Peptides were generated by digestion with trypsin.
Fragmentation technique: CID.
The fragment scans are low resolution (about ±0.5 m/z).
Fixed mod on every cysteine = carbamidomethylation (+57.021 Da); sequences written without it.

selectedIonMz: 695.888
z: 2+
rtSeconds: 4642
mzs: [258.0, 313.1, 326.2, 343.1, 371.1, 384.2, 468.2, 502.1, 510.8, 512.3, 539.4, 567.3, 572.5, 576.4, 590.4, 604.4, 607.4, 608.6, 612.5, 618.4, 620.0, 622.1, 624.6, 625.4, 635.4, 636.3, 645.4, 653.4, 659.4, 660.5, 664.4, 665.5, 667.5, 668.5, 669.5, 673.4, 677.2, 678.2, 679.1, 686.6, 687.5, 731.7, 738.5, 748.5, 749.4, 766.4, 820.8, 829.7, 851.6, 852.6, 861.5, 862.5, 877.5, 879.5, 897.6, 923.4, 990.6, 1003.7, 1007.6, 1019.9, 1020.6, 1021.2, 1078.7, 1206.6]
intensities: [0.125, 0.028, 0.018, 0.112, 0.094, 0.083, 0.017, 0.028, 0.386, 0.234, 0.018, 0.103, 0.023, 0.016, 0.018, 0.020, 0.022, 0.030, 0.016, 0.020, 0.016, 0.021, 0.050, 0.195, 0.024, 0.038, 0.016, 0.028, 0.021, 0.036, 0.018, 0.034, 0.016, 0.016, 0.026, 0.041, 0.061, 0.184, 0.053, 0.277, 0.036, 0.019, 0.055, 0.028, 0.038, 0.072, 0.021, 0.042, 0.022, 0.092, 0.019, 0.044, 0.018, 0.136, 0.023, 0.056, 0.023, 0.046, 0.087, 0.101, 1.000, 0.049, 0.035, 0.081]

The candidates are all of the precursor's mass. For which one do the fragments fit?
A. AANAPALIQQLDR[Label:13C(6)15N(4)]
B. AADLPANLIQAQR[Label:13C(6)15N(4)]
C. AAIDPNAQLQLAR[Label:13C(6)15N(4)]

Candidate B, AADLPANLIQAQR[Label:13C(6)15N(4)]. Ion types: b and y; matched: 4 for A, 22 for B and 10 for C.

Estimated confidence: 99%
Ion assignments:
mz,ion
1020.6,y9
510.8,y9 2+
686.6,parent-H2O 2+
512.3,y4
625.4,y5
879.5,b9
258.0,b3
343.1,a4
567.3,y10 2+
371.1,b4
852.6,y7
1007.6,b10
384.2,y3
1206.6,b12
766.4,b8
923.4,y8
738.5,y6
1003.7,y9-NH3
862.5,b9-NH3
749.4,b8-NH3
636.3,b7-NH3
660.5,y12 2+
1078.7,b11
748.5,b8-H2O
653.4,b7
313.1,y2
635.4,b7-H2O
990.6,b10-NH3
607.4,y5-H2O
861.5,b9-H2O
468.2,b5